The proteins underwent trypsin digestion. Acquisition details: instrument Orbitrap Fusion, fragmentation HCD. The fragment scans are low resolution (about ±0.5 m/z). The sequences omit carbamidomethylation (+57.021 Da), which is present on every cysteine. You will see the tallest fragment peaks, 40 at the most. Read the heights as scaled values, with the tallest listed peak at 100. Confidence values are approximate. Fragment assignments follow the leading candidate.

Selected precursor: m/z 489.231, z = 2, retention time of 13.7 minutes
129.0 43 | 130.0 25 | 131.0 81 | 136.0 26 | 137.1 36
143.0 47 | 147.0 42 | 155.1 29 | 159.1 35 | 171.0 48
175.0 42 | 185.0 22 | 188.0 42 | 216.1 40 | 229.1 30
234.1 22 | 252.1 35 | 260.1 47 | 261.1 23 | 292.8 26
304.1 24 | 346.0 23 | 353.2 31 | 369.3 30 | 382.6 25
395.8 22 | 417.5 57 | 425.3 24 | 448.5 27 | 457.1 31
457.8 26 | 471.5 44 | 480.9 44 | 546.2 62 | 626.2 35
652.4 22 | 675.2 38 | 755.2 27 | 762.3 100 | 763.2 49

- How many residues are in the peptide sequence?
  It has 8 residues.

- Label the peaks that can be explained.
  y1 +R 175.0; y2 +E 304.1; y4 +EL 546.2; y5 +E 675.2; y6 +S 762.3; b2 +NT 216.1; a2 188.0; y6 13C 763.2

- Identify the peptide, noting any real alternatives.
  NTSEELER, very strong, 99%